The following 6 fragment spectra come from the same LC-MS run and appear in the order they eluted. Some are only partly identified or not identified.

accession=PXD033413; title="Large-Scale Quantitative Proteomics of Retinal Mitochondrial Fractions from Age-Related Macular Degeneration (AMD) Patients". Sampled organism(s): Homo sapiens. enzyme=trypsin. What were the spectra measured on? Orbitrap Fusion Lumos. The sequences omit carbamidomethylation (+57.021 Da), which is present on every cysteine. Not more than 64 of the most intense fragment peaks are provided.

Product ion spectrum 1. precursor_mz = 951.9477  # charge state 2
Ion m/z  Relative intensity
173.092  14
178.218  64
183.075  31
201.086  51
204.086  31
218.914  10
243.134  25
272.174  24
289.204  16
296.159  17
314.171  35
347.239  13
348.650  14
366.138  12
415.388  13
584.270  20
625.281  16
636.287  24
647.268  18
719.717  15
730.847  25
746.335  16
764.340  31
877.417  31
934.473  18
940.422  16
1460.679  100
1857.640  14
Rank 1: EALEPSGENVIQN[+0.9840]KESTG
Estimated probability: 80%
Peak identities: a2 at 173.092, b2-H2O at 183.075, b2 at 201.086, internal LE at 243.134, b3-H2O at 296.159, b3 at 314.171, internal PSGENV at 584.270, y6 at 636.287, y14++ at 730.847, y7-H2O at 746.335, y7 at 764.340, y8 at 877.417, y14 at 1460.679

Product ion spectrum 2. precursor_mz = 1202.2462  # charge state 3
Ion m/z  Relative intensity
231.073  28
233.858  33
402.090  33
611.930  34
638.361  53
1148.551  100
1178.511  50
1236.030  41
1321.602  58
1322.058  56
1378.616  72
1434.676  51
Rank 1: KNNPAIVIIGNN[+0.9840]GQIHYDHQNDGASQALASCQR
Estimated probability: 35%
Close rivals: KNNPAIVIIGNNGQIHYDHQN[+0.9840]DGASQALASCQR - 20%
Peak identities (best match): b6 at 638.361, y11 at 1148.551, y21++ at 1178.511, y22++ at 1236.030, y26++ at 1434.676

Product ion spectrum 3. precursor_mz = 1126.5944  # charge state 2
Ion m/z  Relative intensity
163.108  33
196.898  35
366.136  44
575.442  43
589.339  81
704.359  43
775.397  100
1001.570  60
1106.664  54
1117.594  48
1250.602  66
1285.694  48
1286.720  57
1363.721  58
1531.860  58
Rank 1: LSVLNNSHTHFILADNGTLGK as its M+1 isotope
Estimated probability: 90%
Order not fixed by the main ion series: L1-T9, H10-F11, N16-K21
Peak identities: y6 at 589.339, y7 at 704.359, y8 at 775.397, y10 at 1001.570, prec-NH3++ at 1117.594, y12 at 1285.694, b12 at 1363.721

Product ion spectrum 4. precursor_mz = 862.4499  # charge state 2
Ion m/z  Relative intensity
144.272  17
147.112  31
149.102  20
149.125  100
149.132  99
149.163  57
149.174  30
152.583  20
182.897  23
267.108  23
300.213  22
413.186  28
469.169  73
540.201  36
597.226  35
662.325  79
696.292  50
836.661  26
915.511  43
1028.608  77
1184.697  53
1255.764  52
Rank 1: SDEHAGVISVLAQQAAK
Estimated probability: 90%
Precursor mass error: -2.8 ppm
Peptide ends: one end was not made by the enzyme
Order not fixed by the main ion series: S1-H4, I8-A16
Peak identities: y1 at 147.112, internal EH at 267.108, b4 at 469.169, b5 at 540.201, b6 at 597.226, b7 at 696.292, y10 at 1028.608, y12 at 1184.697

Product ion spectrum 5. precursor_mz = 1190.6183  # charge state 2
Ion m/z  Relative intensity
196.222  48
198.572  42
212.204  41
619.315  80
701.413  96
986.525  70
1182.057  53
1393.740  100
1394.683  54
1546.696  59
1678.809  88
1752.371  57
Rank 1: FNQNVNLRPPAQPSDQLVWR as its M+1 isotope
Estimated probability: 60%
Peak identities: y5 at 701.413, b8 at 986.525, y12 at 1393.740, b15 at 1678.809

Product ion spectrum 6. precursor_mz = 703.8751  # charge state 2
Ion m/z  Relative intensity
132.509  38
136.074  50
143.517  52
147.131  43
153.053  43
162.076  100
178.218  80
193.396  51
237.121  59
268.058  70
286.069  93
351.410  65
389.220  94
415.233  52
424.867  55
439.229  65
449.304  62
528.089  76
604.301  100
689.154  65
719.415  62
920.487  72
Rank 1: QFLPVAFPVGNAF
Estimated probability: 55%
Peak identities: y2 at 237.121, b3 at 389.220, y6 at 604.301